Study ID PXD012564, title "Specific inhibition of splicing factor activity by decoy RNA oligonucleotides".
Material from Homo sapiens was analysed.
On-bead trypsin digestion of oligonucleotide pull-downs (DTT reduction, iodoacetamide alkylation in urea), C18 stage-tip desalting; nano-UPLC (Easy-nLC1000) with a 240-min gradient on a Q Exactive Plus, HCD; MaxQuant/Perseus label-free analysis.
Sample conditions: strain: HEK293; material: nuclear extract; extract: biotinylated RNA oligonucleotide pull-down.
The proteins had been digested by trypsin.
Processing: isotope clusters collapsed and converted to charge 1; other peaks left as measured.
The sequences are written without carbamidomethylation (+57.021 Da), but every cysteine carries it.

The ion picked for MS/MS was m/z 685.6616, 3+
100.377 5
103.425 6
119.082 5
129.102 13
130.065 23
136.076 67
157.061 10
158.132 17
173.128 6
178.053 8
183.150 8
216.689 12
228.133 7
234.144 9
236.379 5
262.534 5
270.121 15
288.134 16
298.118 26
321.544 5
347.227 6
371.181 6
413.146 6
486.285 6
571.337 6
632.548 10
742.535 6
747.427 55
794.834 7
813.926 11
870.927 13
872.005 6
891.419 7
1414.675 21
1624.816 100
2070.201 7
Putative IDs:
* EWDPLKDCTYGTEIISK: 90%
Modifications: only the fixed ones | Molecular formula: C91H139N21O31S | Matched intensity: 60% | Bonds covered: 5 of 16 | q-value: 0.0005 | Organism: Homo sapiens | Residues the ladder does not order: E1-D3, P4-L5, K6-Y10, G11-I14, S16-K17
Ions assigned: y1-H2O+ (129.102); immonium Y (136.076); y2+ (234.144); a2+ (288.134); b2-H2O+ (298.118); y3+ (347.227); b3-H2O+ (413.146); y5-H2O+ (571.337); y7+ (747.427); y12+ (1414.675); y14+ (1624.816)